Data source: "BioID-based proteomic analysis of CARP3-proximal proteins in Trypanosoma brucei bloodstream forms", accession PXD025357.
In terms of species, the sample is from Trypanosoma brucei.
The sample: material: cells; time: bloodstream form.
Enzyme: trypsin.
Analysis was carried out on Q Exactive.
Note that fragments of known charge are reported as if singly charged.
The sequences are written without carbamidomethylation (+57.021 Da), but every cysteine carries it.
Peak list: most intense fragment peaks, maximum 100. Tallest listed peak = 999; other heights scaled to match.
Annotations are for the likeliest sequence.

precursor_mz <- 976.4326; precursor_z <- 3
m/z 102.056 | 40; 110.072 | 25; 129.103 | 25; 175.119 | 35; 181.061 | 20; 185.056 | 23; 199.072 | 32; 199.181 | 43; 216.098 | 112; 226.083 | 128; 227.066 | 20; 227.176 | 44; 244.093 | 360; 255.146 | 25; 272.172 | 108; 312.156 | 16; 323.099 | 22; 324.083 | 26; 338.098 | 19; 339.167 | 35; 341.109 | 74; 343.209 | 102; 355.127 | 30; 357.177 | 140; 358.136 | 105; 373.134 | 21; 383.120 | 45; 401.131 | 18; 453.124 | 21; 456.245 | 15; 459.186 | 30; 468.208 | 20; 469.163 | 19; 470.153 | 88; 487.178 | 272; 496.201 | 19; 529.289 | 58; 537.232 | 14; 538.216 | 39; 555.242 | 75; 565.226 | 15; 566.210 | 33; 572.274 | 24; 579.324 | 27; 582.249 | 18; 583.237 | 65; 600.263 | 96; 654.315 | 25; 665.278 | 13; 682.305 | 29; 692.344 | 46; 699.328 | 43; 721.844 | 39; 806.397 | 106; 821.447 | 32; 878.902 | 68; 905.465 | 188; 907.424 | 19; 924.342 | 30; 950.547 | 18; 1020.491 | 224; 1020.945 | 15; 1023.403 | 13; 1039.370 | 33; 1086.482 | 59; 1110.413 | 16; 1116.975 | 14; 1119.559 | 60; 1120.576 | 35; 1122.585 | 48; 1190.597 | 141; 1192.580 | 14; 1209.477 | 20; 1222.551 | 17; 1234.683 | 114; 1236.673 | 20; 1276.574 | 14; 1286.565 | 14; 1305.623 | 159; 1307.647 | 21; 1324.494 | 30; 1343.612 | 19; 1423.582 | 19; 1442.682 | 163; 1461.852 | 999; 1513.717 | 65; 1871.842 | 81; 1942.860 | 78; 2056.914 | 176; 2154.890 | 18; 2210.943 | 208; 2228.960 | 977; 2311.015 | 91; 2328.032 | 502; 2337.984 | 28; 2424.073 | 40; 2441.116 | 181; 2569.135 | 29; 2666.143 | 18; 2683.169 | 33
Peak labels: 2228.960 y20, 2328.032 y21, 244.093 b2, 487.178 b4, 1020.491 y8, 2210.943 y20-H2O, 905.465 y7, 2441.116 y22, 2056.914 y18, 1442.682 y12, 1305.623 y11, 1190.597 y10, 357.177 internal NEL, 226.083 b2-H2O, 216.098 a2, 272.172 y2, 806.397 y6, 358.136 b3, 343.209 y3, 600.263 b5, 2311.015 y21-NH3, 470.153 b4-NH3, 1871.842 y16, 1942.860 y17, 341.109 b3-NH3, 878.902 y15²⁺, 583.237 b5-NH3, 1513.717 y13, 1119.559 y9, 1086.482 y19²⁺, 529.289 y4, 699.328 b6, 2424.073 y22-NH3, 102.056 imm E, 721.844 y12²⁺, 175.119 y1, 339.167 internal NEL-H2O, 459.186 a4, 355.127 internal ENE-H2O, 682.305 b6-NH3, 255.146 y2-NH3, 110.072 imm H, 373.134 internal ENE, 227.066 b2-NH3, 582.249 b5-H2O, 456.245 internal NELV, 1276.574 y23-H2O²⁺
Peptide: NENELVGDNADNEAHDAVDVNYWAPR
ID confidence: 0.99
Alternatives: nothing close
Mods: none | Monoisotopic mass: 2926.2754 Da | Precursor mass error: +0.2 ppm | Explained intensity: 70% | Cleavages seen: 22 of 25 | Protein's organism: Trypanosoma brucei